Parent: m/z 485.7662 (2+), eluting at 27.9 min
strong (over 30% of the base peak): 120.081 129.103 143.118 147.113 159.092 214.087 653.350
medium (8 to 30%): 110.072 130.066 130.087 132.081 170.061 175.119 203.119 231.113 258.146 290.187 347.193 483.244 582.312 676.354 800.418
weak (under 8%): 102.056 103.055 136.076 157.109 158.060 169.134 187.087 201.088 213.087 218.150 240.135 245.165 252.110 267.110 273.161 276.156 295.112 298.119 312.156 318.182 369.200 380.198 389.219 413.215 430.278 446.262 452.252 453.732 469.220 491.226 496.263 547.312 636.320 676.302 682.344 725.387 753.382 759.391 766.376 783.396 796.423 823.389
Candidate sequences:
- [Carbamidomethyl]-IFAVNHGR 0.75
Ions assigned:
175.119: y1
369.200: y3
483.244: y4
582.312: y5
653.350: y6
800.418: y7
318.182: b2
389.219: b3
157.109: y1-H2O
636.320: y6-NH3
783.396: y7-NH3
143.118: a1
290.187: a2
252.110: int. NH
110.072: immonium H
120.081: immonium F

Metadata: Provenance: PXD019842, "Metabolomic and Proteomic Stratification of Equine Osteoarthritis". Derived from Equus caballus. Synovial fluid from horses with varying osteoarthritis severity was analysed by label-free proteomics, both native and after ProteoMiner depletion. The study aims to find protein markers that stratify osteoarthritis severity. Conditions of this sample: material: synovial fluid; extract: ProteoMiner depleted. Proteins were proteolysed with trypsin. The instrument used was Q Exactive.